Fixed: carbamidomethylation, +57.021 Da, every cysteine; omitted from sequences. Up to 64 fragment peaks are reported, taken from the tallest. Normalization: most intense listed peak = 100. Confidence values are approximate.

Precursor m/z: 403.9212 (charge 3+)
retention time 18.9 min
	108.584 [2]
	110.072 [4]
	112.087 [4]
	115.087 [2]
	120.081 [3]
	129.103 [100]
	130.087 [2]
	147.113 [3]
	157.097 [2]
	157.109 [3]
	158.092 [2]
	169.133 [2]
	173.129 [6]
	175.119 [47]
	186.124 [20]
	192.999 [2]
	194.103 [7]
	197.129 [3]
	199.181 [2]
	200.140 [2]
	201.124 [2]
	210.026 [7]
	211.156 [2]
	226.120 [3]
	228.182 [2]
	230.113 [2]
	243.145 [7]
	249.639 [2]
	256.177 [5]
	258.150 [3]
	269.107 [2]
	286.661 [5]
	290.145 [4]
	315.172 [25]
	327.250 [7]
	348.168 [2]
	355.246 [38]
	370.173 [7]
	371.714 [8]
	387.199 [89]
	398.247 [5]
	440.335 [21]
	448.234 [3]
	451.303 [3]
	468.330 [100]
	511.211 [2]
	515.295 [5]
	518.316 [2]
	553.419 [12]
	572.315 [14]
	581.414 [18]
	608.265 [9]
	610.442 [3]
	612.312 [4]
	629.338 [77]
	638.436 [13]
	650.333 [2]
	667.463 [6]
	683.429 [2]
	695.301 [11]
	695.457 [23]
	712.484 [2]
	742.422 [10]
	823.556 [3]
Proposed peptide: RVVLIGGKPDR [99%]
Mods: none
Molecular formula: C53H96N18O14
Precursor error: +5.3 ppm
Bond coverage: 9 of 10
Protein: Heterogeneous nuclear ribonucleoprotein K (HNRNPK, P61978)
Organism: Homo sapiens
Neutral mass: 1208.742 Da
Residues the ladder does not order: R1-V2
Marked peaks:
b(4)+: 468.330
y(3)+: 387.199
y(6)+: 629.338
y(1)+: 175.119
b(3)+: 355.246
y(6)++: 315.172
b(7)+: 695.457
a(4)+: 440.335
internal GK: 186.124
b(5)+: 581.414
y(5)+: 572.315
b(6)+: 638.436
a(5)+: 553.419
y(7)+: 742.422
y(7)++: 371.714
y(3)-NH3+: 370.173
y(3)++: 194.103
internal GGK: 243.145
a(3)+: 327.250
a(7)+: 667.463
prec-NH3+++: 398.247
y(5)++: 286.661
b(2)+: 256.177
y(4)+: 515.295
R-NH3 immonium: 112.087
y(6)-NH3+: 612.312
y(2)+: 290.145
b(4)-NH3+: 451.303
y(4)++: 258.150
y(1)-H2O+: 157.109
a(6)+: 610.442
b(8)+: 823.556
b(2)-NH3++: 120.081
y(1)-NH3+: 158.092
b(10)++: 518.316
y(4)-NH3++: 249.639
a(2)+: 228.182

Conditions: Sample: Homo sapiens. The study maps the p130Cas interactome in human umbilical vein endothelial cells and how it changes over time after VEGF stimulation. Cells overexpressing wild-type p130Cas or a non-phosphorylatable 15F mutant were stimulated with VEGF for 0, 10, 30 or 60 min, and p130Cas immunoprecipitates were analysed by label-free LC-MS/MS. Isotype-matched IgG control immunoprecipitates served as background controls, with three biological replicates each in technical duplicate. Fragmentation method: HCD.